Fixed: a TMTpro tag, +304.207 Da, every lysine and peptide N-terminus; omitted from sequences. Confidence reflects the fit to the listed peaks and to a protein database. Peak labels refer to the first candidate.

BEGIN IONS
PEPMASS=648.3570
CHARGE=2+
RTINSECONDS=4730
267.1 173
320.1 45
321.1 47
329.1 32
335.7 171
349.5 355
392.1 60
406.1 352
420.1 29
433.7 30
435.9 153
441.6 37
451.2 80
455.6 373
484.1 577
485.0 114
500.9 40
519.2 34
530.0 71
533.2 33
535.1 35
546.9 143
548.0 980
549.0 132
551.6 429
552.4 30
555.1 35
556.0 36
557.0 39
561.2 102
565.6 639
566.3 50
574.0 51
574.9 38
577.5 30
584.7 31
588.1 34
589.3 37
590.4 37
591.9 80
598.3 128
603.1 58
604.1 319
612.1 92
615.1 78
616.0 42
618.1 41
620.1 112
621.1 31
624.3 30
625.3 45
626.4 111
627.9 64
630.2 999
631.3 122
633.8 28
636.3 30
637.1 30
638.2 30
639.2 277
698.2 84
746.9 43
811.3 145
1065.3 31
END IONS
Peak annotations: y2 +YF 329.1, y5 +IVG 598.3, b3 +QGA 561.2, b4 +H 698.2, b4++ 349.5, b5 +I 811.3, b5++ 406.1, b6++ +V 455.6, b7++ +G 484.1, b8++ +Y 565.6, a3 533.2, precursor-H2O++ 639.2
Match: QGAHIVGYF
Probability correct: 95%
Alternative assignments: none in contention
Modified residues: only the fixed ones
Precursor error: -0.0 ppm
Backbone bonds with an ion: 6 of 8
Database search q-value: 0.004
Protein: Histone acetyltransferase KAT8 (KAT8, Q9H7Z6)
Location: 294-302
Peptide ends: one end was not made by the enzyme
Stretches of unproven order: Q1-A3

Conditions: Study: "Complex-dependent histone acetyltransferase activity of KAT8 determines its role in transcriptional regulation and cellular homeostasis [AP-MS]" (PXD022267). This sample is of Homo sapiens origin. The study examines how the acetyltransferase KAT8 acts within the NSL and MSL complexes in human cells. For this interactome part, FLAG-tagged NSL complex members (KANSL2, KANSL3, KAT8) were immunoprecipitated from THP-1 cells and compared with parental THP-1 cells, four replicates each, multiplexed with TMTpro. Recorded for this sample: strain: THP-1; material: cells, anti-FLAG immunoprecipitate; treatment: anti-FLAG pull-down; mixed bait: parental, FLAG-KANSL2, FLAG-KANSL3, FLAG-KAT8. Digestion enzyme: trypsin. Measured on Orbitrap Fusion Lumos (CID). Fragment masses are of low resolution, good to about 0.5 m/z.